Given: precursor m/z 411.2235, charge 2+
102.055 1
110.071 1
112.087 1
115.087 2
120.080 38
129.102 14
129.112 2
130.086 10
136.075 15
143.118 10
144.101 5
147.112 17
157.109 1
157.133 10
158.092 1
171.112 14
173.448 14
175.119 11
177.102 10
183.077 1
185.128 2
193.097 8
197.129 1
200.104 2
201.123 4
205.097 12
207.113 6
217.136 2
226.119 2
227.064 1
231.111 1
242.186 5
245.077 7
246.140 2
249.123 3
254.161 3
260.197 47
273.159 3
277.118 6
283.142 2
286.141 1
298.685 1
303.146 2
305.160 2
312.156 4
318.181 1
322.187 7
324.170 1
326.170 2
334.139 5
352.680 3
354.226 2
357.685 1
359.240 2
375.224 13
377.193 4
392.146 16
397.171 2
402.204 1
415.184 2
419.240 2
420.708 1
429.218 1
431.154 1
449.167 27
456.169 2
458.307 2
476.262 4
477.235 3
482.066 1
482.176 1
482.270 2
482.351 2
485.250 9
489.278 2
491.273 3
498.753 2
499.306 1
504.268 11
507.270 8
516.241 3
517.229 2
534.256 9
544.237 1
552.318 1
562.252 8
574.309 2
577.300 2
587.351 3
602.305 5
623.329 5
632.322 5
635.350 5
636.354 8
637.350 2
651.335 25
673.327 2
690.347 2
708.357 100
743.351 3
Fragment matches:
y1: 147.112
y2: 260.197
y3: 375.224
y4: 504.268
y5: 651.335
y5^2: 326.170
y6: 708.357
b2: 171.112
b3: 318.181
b5: 562.252
y1-18: 129.102
y1-17: 130.086
y2-18: 242.186
y6-18: 690.347
b4-18: 429.218
b5-18: 544.237
a2: 143.118
a5: 534.256
int GF-28: 177.102
int GF: 205.097
int ED-18: 227.064
int ED: 245.077
int FE-28: 249.123
int FE: 277.118
int GFE: 334.139
int FED: 392.146
int GFED: 449.167
Imm-E: 102.055
Imm-F: 120.080
Putative peptide: IGFEDIK
Chance of being right: 0.98
Mods: none
Chemical formula: C38H60N8O12
Precursor error: -0.8 ppm
Matched intensity: 64%
Cleavages seen: 6 of 6
Neutral mass: 820.432 Da
Order taken from the database: none

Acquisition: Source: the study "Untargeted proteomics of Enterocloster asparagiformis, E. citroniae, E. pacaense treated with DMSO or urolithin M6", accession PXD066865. Sample conditions: material: cell lysate; treatment: vehicle (DMSO); time: 4 h. Protease used: trypsin. The instrument was Orbitrap Fusion.